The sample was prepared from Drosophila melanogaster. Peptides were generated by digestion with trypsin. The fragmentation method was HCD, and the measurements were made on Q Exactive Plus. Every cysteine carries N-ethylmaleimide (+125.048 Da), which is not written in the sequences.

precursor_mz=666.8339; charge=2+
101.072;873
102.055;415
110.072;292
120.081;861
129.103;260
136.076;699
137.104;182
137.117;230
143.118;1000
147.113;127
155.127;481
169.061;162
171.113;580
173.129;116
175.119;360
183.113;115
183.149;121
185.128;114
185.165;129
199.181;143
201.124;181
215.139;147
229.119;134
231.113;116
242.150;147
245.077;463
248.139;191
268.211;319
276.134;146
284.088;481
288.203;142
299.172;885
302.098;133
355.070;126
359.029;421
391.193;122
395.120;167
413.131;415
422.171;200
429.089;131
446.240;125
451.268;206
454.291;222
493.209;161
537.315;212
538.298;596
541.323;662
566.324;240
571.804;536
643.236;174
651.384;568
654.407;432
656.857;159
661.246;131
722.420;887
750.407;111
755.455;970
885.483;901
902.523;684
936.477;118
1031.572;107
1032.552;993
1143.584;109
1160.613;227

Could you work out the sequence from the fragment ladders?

Neutral mass 1331.653 Da (precursor m/z 666.8339, 2+).

y ladder as read from the C-terminus, with water plus a proton (19.018) as the base:
y1 155.127: +136.109 = K(+8.01)
y2 268.211: +113.084 = L/I
y3 454.291: +186.080 = W
y4 541.323: +87.032 = S
y5 654.407: +113.084 = L/I
y6 755.455: +101.048 = T
y7 902.523: +147.068 = F
y8 1031.572: +129.049 = E
Interval from the last y ion to the full peptide (MH+): 301.09 = a gap that may be D + W (this step gives no order)

Putting the steps together: {301.09}EFTLSWLK(+8). This is not a full sequence. Any L could be I.

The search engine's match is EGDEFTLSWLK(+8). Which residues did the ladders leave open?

- EGD: calculated 301.091, observed 301.09
Calculated mass 1331.649 Da; observed 1331.653 Da.

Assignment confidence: 0.99
Identified fragments:
a1: 102.055
Imm-F: 120.081
y1-H2O: 137.117
y1: 155.127
b2-H2O: 169.061
y2: 268.211
b3-H2O: 284.088
b3: 302.098
b4-H2O: 413.131
y3: 454.291
y4: 541.323
y5: 654.407
b6-H2O: 661.246
y6: 755.455
y7: 902.523
y8: 1031.572